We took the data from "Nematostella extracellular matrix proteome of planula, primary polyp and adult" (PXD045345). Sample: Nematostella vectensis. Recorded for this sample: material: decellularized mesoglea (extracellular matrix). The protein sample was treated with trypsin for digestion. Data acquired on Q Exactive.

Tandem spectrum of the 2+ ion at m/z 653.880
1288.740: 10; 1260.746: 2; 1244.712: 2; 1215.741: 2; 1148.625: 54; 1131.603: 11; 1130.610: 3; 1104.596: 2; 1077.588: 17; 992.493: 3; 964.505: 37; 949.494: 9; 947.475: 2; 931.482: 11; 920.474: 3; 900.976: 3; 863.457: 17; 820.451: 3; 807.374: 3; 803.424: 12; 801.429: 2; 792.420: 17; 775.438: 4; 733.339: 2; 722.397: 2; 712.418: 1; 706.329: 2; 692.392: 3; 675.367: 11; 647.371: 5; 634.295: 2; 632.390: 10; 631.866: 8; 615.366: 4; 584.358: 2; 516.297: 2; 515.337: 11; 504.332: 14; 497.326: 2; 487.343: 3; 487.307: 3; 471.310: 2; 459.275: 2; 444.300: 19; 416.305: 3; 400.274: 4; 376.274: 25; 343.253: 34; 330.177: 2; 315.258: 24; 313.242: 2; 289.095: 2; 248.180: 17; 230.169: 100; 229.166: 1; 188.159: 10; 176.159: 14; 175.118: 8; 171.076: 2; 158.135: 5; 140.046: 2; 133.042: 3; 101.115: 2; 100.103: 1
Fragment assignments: 376.274 [y1]; 504.332 [y2]; 632.390 [y3]; 792.420 [y4]; 863.457 [y5]; 964.505 [y6]; 343.253 [b1]; 444.300 [b2]; 515.337 [b3]; 675.367 [b4]; 803.424 [b5]; 931.482 [b6]; 487.307 [y2-NH3]; 615.366 [y3-NH3]; 947.475 [y6-NH3]; 497.326 [b3-H2O]; 315.258 [a1]; 416.305 [a2]; 487.343 [a3]; 647.371 [a4]; 289.095 [internal C[Carbamidomethyl]Q]; 133.042 [Imm-C(cam)]; 230.169 [tag ion]
Suggested sequence: [TMT6plex]-LTAC[Carbamidomethyl]QQK[TMT6plex] 99%
Mods: a TMT 6/10/11-plex tag on the N-terminus, carbamidomethylation on C4 and a TMT 6/10/11-plex tag on K7
Formula: C50[13C]8H101N13[15N]2O16S
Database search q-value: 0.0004
From protein: Kazal-like domain-containing protein (NEMVEDRAFT_v1g52972, A7S7C7)
Organism: Nematostella vectensis
Measured neutral mass: 1305.745 Da
Order not shown by the fragments: none